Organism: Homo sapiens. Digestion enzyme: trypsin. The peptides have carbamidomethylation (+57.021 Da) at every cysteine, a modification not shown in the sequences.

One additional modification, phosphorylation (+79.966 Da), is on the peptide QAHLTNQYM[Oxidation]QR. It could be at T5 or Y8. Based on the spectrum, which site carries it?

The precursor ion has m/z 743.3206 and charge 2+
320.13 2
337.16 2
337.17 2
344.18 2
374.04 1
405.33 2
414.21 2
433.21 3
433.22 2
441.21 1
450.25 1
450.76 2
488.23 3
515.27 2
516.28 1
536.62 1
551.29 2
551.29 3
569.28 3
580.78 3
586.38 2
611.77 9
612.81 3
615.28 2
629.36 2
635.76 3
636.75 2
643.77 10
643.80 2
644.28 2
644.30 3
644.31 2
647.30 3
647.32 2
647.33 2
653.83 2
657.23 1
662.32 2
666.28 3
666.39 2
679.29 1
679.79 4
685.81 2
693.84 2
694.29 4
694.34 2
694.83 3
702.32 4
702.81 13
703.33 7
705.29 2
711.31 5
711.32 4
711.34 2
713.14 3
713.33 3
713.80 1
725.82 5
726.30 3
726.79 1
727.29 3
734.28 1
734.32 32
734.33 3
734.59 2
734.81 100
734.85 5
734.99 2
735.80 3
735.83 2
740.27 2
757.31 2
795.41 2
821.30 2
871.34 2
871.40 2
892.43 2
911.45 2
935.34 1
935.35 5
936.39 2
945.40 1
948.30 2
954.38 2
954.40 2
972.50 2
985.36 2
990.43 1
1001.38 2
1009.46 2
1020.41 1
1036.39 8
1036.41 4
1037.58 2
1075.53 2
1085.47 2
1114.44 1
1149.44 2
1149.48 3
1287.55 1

The site is Y8, that is, QAHLTNQY[Phospho]M[Oxidation]QR. The site that agrees with b5 at 551.29, y5 at 821.30 and y6 at 935.35 is Y8 and not T5.

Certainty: 99%
Peak identities: 320.13 [b3-NH3] | 337.16 [b3] | 433.22 [b4-NH3] | 450.25 [b4] | 551.29 [b5] | 611.77 [y9-CH4SO²⁺] | 643.77 [y9²⁺] | 647.32 [b6-H2O] | 679.29 [y10²⁺] | 694.34 [prec-H3PO4²⁺] | 711.32 [prec-CH4SO²⁺] | 734.32 [prec-H2O²⁺] | 734.81 [prec-NH3²⁺] | 821.30 [y5] | 871.34 [y6-CH4SO] | 935.35 [y6] | 1036.39 [y7] | 1036.41 [b8] | 1085.47 [y8-CH4SO] | 1149.48 [y8]